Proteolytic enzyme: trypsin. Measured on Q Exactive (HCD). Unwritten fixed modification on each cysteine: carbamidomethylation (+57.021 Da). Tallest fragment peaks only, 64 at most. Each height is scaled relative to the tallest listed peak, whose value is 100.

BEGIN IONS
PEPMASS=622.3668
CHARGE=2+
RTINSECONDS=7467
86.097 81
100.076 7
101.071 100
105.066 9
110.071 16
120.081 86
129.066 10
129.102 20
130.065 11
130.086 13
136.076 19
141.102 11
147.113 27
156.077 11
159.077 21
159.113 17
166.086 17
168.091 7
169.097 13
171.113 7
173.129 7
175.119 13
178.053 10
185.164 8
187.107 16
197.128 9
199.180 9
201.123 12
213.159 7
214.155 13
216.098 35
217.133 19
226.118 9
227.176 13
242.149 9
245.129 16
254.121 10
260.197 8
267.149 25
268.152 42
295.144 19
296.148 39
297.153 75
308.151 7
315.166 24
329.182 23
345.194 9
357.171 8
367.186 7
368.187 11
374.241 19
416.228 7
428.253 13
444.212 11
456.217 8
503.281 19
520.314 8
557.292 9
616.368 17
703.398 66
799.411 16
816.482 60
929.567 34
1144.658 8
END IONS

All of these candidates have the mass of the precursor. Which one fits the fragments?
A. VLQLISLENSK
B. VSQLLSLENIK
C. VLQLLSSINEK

Option B, VSQLLSLENIK. Matched fragment ions of the b and y series: 3 for A, 12 for B and 4 for C.

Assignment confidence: 99%
Annotation: [(86.097, "Imm-L/I"), (101.071, "Imm-Q"), (129.102, "y1-18"), (130.086, "y1-17"), (147.113, "y1"), (159.113, "a2"), (169.097, "b2-18"), (187.107, "b2"), (260.197, "y2"), (297.153, "b3-18"), (315.166, "b3"), (329.182, "int SQL"), (374.241, "y3"), (428.253, "b4"), (444.212, "int SLEN"), (503.281, "y4"), (520.314, "y9-18^2"), (616.368, "y5"), (703.398, "y6"), (816.482, "y7"), (929.567, "y8"), (1144.658, "y10")]